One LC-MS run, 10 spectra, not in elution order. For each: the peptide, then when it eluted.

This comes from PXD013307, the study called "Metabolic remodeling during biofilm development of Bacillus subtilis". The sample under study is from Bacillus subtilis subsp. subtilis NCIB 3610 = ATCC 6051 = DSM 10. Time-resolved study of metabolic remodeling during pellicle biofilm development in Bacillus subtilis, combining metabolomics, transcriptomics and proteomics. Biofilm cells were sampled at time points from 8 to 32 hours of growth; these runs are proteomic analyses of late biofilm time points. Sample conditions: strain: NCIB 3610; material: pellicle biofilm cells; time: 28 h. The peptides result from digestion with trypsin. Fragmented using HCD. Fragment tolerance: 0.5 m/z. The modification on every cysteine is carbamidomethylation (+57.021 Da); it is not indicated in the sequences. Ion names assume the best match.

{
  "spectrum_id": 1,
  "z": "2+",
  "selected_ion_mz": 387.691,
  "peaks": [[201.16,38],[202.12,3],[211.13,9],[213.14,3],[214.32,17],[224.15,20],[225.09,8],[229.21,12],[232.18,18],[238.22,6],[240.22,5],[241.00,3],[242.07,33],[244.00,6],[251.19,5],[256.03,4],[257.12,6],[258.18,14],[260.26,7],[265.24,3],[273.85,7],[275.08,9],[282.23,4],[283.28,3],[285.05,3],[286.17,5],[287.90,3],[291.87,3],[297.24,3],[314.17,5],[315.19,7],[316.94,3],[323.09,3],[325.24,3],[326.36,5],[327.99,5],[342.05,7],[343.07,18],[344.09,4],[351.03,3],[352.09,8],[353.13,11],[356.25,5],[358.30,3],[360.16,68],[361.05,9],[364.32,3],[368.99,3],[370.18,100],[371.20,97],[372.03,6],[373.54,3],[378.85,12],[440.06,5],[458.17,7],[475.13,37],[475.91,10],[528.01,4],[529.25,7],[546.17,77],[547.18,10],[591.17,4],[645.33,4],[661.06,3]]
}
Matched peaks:
| m/z | ion |
|---|---|
| 232.18 | y2 |
| 360.16 | y3 |
| 475.13 | y4 |
| 546.17 | y5 |
| 645.33 | y6 |
| 229.21 | b2 |
| 343.07 | y3-17 |
| 211.13 | b2-18 |
| 201.16 | a2 |
| 378.85 | precursor-18^2+ |
| 361.05 | y3 13C |
| 547.18 | y5 13C |
Candidates, best first:
* EVADQGR 99%
RT (min): 14.2

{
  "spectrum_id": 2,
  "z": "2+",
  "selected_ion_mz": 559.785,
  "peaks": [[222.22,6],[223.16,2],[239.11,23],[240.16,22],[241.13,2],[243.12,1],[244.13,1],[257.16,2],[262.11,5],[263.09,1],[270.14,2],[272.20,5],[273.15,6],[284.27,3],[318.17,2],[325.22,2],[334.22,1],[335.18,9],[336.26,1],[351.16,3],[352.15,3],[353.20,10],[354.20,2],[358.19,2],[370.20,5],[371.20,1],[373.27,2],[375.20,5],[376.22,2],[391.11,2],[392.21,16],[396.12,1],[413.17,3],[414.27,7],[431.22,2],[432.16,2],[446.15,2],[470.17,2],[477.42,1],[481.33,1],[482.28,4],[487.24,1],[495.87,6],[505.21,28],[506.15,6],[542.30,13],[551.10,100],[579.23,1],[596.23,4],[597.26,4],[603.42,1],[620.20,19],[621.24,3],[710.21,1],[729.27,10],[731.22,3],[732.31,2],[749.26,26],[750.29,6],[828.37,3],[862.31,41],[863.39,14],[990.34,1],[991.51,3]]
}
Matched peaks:
| m/z | ion |
|---|---|
| 335.18 | y2 |
| 392.21 | y3 |
| 505.21 | y4 |
| 620.20 | y5 |
| 749.26 | y6 |
| 862.31 | y7 |
| 495.87 | y8^2+ |
| 370.20 | b3 |
| 318.17 | y2-17 |
| 731.22 | y6-18 |
| 239.11 | b2-18 |
| 352.15 | b3-18 |
| 353.20 | b3-17 |
| 482.28 | b4-17 |
| 596.23 | b5-18 |
| 597.26 | b5-17 |
| 551.10 | precursor-18^2+ |
| 354.20 | b3-17 13C |
| 371.20 | b3 13C |
| 506.15 | y4 13C |
| 621.24 | y5 13C |
| 750.29 | y6 13C |
| 863.39 | y7 13C |
Candidates, best first:
* QKLEDLGCR 99%
RT (min): 21.2

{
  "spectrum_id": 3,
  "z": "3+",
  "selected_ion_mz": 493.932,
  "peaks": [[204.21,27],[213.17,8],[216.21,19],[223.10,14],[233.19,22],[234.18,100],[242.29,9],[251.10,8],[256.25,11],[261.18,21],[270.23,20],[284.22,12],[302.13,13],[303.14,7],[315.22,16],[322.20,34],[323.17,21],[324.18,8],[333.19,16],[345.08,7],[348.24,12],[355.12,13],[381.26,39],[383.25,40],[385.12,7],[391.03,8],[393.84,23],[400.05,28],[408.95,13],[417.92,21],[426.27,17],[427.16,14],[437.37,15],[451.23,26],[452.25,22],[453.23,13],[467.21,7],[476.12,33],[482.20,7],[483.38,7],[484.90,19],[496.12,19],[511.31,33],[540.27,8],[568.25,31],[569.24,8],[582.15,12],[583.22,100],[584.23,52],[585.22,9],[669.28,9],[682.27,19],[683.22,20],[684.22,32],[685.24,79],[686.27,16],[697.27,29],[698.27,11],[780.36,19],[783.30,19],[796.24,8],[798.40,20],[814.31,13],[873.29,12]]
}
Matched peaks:
| m/z | ion |
|---|---|
| 204.21 | y2 |
| 333.19 | y3 |
| 496.12 | y4 |
| 583.22 | y5 |
| 682.27 | y6 |
| 783.30 | y7 |
| 270.23 | b2 |
| 383.25 | b3 |
| 511.31 | b4 |
| 256.25 | b4^2+ |
| 568.25 | b5 |
| 697.27 | b6 |
| 798.40 | b7 |
| 780.36 | b7-18 |
| 569.24 | b5 13C |
| 698.27 | b6 13C |
Candidates, best first:
* RLLQGETVSYEGK 99%
RT (min): 26.5

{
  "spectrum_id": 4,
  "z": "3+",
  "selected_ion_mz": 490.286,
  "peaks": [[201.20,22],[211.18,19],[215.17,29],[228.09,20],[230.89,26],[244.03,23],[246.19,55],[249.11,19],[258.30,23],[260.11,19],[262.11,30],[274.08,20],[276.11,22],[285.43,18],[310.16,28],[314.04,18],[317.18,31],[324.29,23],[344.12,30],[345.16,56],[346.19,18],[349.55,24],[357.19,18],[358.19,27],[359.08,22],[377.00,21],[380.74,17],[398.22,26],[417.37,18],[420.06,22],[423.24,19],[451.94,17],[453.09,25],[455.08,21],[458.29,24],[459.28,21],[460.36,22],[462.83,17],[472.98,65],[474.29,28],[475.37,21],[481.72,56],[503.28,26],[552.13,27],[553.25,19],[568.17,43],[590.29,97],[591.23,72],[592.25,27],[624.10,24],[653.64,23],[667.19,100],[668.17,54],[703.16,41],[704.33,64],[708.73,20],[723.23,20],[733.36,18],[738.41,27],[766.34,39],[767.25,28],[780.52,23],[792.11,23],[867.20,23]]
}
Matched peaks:
| m/z | ion |
|---|---|
| 246.19 | y2 |
| 317.18 | y3 |
| 503.28 | y4 |
| 590.29 | y5 |
| 310.16 | b3 |
| 423.24 | b4 |
| 667.19 | b6 |
| 766.34 | b7 |
| 228.09 | y2-18 |
| 668.17 | b6 13C |
Candidates, best first:
* VPLLEDVLSWAVK 99%
RT (min): 69.7

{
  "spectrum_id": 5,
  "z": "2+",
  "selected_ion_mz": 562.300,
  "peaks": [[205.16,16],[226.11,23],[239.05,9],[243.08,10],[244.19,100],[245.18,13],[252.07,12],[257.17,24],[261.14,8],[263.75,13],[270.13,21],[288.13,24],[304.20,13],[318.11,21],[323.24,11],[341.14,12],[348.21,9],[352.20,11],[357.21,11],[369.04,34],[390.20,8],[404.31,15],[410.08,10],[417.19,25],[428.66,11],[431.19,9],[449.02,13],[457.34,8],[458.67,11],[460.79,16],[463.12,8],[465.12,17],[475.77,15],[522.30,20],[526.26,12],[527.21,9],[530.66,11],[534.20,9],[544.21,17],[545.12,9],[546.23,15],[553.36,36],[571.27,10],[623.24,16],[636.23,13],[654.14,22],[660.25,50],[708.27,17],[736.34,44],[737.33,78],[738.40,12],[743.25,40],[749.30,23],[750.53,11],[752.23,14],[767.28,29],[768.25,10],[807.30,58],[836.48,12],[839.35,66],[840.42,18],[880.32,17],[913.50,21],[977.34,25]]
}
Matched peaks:
| m/z | ion |
|---|---|
| 244.19 | y2 |
| 357.21 | y3 |
| 571.27 | y5 |
| 708.27 | y6 |
| 836.48 | y7 |
| 475.77 | y8^2+ |
| 288.13 | b2 |
| 654.14 | b5 |
| 767.28 | b6 |
| 880.32 | b7 |
| 977.34 | b8 |
| 226.11 | y2-18 |
| 270.13 | b2-18 |
| 636.23 | b5-18 |
| 749.30 | b6-18 |
| 553.36 | precursor-18^2+ |
| 768.25 | b6 13C |
Candidates, best first:
* [Acetyl]-MNQHTLLPK 99%
RT (min): 34.4

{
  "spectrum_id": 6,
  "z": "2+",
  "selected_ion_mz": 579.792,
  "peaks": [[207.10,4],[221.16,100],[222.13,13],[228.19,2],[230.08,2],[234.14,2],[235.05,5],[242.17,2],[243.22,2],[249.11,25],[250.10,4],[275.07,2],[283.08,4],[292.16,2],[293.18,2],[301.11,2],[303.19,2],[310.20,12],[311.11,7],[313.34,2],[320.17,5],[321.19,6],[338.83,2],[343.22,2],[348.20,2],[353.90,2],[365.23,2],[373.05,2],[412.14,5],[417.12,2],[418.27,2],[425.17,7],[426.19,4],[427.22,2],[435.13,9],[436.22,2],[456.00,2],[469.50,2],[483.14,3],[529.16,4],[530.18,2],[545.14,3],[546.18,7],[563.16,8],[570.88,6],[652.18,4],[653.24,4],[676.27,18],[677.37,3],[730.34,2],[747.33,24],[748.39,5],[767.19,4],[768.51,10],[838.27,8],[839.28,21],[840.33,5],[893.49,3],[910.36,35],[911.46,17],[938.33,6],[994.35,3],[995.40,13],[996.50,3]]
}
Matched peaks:
| m/z | ion |
|---|---|
| 234.14 | y2 |
| 321.19 | y3 |
| 435.13 | y4 |
| 563.16 | y5 |
| 676.27 | y6 |
| 747.33 | y7 |
| 910.36 | y8 |
| 529.16 | y9^2+ |
| 249.11 | b2 |
| 412.14 | b3 |
| 483.14 | b4 |
| 838.27 | b7 |
| 545.14 | y5-18 |
| 546.18 | y5-17 |
| 730.34 | y7-17 |
| 994.35 | b9-18 |
| 995.40 | b9-17 |
| 221.16 | a2 |
| 436.22 | y4 13C |
| 677.37 | y6 13C |
| 748.39 | y7 13C |
| 911.46 | y8 13C |
| 996.50 | b9-17 13C |
Candidates, best first:
* TFYALQNSSK 99%
RT (min): 29.0

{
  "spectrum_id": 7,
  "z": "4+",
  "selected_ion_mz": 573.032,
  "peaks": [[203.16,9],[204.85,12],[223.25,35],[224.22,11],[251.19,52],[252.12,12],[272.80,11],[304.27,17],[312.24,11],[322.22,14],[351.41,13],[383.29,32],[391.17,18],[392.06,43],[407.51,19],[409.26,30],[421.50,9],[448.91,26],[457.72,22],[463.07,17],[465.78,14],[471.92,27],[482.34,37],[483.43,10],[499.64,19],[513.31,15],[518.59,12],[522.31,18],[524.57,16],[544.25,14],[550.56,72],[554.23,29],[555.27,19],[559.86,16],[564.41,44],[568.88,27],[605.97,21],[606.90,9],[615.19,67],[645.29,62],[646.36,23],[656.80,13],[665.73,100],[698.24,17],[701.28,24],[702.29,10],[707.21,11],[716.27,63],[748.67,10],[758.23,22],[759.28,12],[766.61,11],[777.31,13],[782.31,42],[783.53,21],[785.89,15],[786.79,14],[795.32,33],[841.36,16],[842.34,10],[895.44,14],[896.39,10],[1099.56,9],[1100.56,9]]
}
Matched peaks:
| m/z | ion |
|---|---|
| 312.24 | y2 |
| 383.29 | y3 |
| 482.34 | y4 |
| 645.29 | y5 |
| 782.31 | y6 |
| 895.44 | y7 |
| 1099.56 | y9 |
| 550.56 | y9^2+ |
| 615.19 | y10^2+ |
| 665.73 | y11^2+ |
| 716.27 | y12^2+ |
| 766.61 | y13^2+ |
| 795.32 | y14^2+ |
| 251.19 | b2 |
| 322.22 | b3 |
| 409.26 | b4 |
| 701.28 | b6 |
| 351.41 | b6^2+ |
| 758.23 | b7 |
| 698.24 | b13^2+ |
| 304.27 | b3-18 |
| 391.17 | b4-18 |
| 554.23 | b5-18 |
| 841.36 | b8-18 |
| 223.25 | a2 |
| 483.43 | y4 13C |
| 646.36 | y5 13C |
| 702.29 | b6 13C |
| 759.28 | b7 13C |
| 842.34 | b8-18 13C |
| 896.39 | y7 13C |
Candidates, best first:
* HLASYEGTTTEGFLHYVAHR 99%
RT (min): 37.3

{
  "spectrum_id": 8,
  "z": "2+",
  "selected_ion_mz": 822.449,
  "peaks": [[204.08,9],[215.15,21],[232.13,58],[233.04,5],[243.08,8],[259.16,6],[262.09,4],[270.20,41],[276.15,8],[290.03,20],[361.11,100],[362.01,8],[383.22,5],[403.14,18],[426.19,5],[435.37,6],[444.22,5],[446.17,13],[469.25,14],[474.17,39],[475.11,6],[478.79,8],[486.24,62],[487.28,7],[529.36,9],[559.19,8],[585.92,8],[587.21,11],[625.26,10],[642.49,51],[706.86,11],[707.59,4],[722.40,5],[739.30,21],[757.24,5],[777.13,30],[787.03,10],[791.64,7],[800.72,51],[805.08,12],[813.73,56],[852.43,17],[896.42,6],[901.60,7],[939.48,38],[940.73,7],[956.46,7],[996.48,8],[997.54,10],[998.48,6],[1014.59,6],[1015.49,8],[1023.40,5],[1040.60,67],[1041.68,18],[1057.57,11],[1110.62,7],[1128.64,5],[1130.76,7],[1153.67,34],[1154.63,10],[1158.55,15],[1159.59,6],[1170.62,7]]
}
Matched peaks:
| m/z | ion |
|---|---|
| 276.15 | y2 |
| 486.24 | y4 |
| 435.37 | y7^2+ |
| 956.46 | y8 |
| 478.79 | y8^2+ |
| 1057.57 | y9 |
| 529.36 | y9^2+ |
| 1170.62 | y10 |
| 585.92 | y10^2+ |
| 706.86 | y12^2+ |
| 787.03 | y13^2+ |
| 232.13 | b2 |
| 361.11 | b3 |
| 474.17 | b4 |
| 587.21 | b5 |
| 1158.55 | b10 |
| 259.16 | y2-17 |
| 469.25 | y4-17 |
| 625.26 | y5-17 |
| 739.30 | y6-17 |
| 852.43 | y7-17 |
| 939.48 | y8-17 |
| 1040.60 | y9-17 |
| 1153.67 | y10-17 |
| 757.24 | b7-18 |
| 204.08 | a2 |
| 446.17 | a4 |
| 559.19 | a5 |
| 642.49 | y5 or y11^2+ |
| 813.73 | precursor-18^2+ |
| 362.01 | b3 13C |
| 475.11 | b4 13C |
| 487.28 | y4 13C |
| 1041.68 | y9-17 13C |
| 1154.63 | y10-17 13C |
| 1159.59 | b10 13C |
Candidates, best first:
* ACELLTSLNRPLTR 99%
RT (min): 40.0

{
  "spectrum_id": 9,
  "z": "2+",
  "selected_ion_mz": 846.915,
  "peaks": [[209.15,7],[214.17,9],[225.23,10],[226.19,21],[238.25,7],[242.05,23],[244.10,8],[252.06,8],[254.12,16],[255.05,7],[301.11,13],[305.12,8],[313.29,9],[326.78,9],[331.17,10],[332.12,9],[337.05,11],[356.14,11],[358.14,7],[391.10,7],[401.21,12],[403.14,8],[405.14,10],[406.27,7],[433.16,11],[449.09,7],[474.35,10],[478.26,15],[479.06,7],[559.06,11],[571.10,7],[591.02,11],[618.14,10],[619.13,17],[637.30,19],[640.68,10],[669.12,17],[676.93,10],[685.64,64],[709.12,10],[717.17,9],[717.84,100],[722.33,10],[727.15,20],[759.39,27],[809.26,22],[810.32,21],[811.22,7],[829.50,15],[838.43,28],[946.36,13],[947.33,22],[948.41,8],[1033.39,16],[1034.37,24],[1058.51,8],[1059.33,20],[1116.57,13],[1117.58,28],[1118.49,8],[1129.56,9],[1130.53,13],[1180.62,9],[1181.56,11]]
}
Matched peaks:
| m/z | ion |
|---|---|
| 331.17 | y3 |
| 478.26 | y4 |
| 722.33 | y6 |
| 809.26 | y7 |
| 946.36 | y8 |
| 1033.39 | y9 |
| 1180.62 | y10 |
| 717.84 | y13^2+ |
| 242.05 | b3-18 |
| 591.02 | y5 or y10^2+ |
Candidates, best first:
* ASTPGVM[Oxidation]SHSMIFGVR 99%
RT (min): 35.6

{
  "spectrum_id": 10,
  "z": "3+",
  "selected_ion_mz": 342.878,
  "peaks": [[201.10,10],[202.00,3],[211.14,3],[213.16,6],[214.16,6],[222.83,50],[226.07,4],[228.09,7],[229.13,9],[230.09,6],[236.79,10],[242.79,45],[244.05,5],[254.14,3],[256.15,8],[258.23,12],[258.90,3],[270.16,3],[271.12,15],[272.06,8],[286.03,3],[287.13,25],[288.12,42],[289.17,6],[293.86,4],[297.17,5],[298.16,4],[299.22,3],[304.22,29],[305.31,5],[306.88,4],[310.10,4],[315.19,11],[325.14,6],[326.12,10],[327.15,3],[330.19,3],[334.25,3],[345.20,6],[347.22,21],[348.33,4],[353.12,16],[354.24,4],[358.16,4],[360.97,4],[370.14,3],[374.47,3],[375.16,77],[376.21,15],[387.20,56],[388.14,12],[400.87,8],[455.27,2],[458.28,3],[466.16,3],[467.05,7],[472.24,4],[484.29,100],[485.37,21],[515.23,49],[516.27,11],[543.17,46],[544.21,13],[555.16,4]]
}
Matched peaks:
| m/z | ion |
|---|---|
| 288.12 | y2 |
| 387.20 | y3 |
| 484.29 | y4 |
| 242.79 | y4^2+ |
| 304.22 | b2 |
| 375.16 | b3 |
| 472.24 | b4 |
| 236.79 | b4^2+ |
| 543.17 | b5 |
| 271.12 | y2-17 |
| 287.13 | b2-17 |
| 347.22 | a3 |
| 376.21 | b3 13C |
| 388.14 | y3 13C |
| 485.37 | y4 13C |
| 544.21 | b5 13C |
Candidates, best first:
* FRAPAPVLR 99%
RT (min): 30.5